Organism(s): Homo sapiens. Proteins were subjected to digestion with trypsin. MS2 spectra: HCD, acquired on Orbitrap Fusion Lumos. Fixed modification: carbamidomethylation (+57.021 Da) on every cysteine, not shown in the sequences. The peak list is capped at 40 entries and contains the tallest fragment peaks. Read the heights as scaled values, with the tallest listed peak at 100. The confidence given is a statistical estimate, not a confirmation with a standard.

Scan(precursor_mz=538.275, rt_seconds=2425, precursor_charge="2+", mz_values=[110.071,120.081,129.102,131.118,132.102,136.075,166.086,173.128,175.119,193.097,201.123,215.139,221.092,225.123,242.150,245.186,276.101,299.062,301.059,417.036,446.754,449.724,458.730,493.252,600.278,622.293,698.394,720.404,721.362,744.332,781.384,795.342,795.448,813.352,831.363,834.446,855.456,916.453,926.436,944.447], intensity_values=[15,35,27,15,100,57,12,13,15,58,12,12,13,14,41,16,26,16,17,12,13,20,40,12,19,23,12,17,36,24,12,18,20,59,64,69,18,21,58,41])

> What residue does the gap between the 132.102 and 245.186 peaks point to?
Delta = 113.084; match: leucine or isoleucine (L/I) (residue mass 113.084).

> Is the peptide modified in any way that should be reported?
The answer is no.

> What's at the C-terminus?
Leucine or isoleucine, written L/I.

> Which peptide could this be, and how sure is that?
1. GYELHGSSLL [0.99]

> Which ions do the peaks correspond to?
{"immonium H": 110.07, "y1+": 132.10, "immonium Y": 136.08, "internal SL-CO": 173.13, "a2+": 193.10, "internal SL": 201.12, "b2+": 221.09, "y2+": 245.19, "b5+": 600.28, "b7+": 744.33, "b8-H2O+": 813.35, "b8+": 831.36, "y8+": 855.46, "a9+": 916.45, "b9-H2O+": 926.44, "b9+": 944.45}